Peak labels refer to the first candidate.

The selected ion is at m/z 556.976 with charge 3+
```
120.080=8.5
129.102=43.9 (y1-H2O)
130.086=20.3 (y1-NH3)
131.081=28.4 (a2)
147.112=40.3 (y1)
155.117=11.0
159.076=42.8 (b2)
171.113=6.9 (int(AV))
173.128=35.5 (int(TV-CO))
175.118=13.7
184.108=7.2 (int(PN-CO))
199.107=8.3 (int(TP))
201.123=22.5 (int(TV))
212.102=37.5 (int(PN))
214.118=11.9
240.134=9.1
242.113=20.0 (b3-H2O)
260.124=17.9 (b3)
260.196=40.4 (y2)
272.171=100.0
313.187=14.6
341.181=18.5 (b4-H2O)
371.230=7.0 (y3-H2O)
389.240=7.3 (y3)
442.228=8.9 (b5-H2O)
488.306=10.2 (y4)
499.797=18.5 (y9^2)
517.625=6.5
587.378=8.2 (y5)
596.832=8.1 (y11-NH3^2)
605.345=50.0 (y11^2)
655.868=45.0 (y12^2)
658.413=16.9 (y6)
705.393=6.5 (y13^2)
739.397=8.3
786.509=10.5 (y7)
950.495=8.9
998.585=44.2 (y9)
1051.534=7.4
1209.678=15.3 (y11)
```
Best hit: TGTVTPNPDKAVVEIK (prob. 99%)
Modified residues: none | Molecular formula: C73H125N19O25 | Explained intensity: 76% | Bonds covered: 12 of 15 | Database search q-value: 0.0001 | Neutral mass: 1667.906 Da

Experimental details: The protein sample was treated with trypsin for digestion. These are HCD spectra acquired on Orbitrap Exploris 480.